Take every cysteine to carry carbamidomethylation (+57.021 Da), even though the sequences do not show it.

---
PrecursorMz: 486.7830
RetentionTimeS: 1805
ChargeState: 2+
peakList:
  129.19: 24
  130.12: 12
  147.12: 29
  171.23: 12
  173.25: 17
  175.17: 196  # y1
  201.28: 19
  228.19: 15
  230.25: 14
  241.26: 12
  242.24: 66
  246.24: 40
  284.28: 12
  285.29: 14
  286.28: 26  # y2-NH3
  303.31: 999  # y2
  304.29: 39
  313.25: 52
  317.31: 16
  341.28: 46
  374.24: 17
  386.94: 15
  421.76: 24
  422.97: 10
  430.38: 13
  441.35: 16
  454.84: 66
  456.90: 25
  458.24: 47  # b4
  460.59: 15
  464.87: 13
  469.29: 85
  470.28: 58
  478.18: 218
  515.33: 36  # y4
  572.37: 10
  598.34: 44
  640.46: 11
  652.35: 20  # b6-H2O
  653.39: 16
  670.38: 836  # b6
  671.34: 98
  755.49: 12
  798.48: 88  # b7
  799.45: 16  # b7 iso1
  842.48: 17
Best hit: LSTRPDKR (99%)
PTMs: none
Calculated monoisotopic mass: 971.5512 Da
Mass error: +0.2 ppm
Intensity explained: 65%
Cleavages seen: 3 of 7
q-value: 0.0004
Neutral mass: 971.551 Da
Order not shown by the fragments: L1-R4, P5-D6

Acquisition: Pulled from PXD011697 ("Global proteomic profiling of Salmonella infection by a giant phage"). Biological source: Salmonella phage SPN3US. Sample details: material: cells; medium: M9CA medium with glucose. The proteins underwent trypsin digestion. The peptides were measured on Orbitrap Fusion Lumos. Low-resolution MS/MS; allow 0.5 m/z on fragment masses.